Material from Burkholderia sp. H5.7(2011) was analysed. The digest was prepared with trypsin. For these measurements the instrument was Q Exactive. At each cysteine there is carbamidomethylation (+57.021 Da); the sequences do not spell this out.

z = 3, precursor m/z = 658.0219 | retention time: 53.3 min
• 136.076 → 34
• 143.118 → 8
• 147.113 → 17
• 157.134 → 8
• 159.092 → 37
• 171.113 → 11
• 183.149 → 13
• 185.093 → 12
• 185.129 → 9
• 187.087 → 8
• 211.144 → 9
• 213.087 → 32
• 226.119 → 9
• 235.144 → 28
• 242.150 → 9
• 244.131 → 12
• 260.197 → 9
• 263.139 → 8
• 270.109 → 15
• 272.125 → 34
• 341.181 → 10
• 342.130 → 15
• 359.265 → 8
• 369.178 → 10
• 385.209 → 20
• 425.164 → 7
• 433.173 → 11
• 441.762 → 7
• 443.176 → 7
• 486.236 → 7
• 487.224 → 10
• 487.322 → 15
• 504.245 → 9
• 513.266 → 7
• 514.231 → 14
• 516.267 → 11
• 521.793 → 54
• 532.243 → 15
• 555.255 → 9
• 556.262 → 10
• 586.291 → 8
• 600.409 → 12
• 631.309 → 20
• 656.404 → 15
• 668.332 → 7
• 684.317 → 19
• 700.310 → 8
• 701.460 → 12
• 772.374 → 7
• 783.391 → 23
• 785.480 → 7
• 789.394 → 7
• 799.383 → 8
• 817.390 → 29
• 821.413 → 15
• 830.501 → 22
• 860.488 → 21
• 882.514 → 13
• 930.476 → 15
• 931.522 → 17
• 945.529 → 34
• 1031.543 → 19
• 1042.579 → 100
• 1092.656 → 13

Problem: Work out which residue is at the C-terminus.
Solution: K, lysine.

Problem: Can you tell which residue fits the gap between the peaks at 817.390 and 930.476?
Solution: The gap is 113.086, which matches leucine or isoleucine (L/I), residue mass 113.084.

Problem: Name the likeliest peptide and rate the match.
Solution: VYGPDVWLPDETLQVLK 0.99

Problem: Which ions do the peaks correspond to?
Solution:
imm. Y 136.076
y1 147.113
imm. W 159.092
int LP-CO 183.149
int PD-CO 185.093
int LP 211.144
int PD 213.087
a2 235.144
int LQ 242.150
y2 260.197
b2 263.139
int GPD 270.109
int PDE 342.130
y3 359.265
int GPDV 369.178
int YGPD 433.173
int PDET 443.176
y4 487.322
a5 504.245
b5-H2O 514.231
y9++ 521.793
b5 532.243
int PDETL 556.262
y5 600.409
b6 631.309
int PDETLQ 684.317
y6 701.460
a7 789.394
b7-H2O 799.383
b7 817.390
y7 830.501
b8 930.476
y8 945.529
y9 1042.579

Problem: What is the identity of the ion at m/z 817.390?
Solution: mz=817.390; ion=b7; description=the first 7 residues (VYGPDVW), charge 1+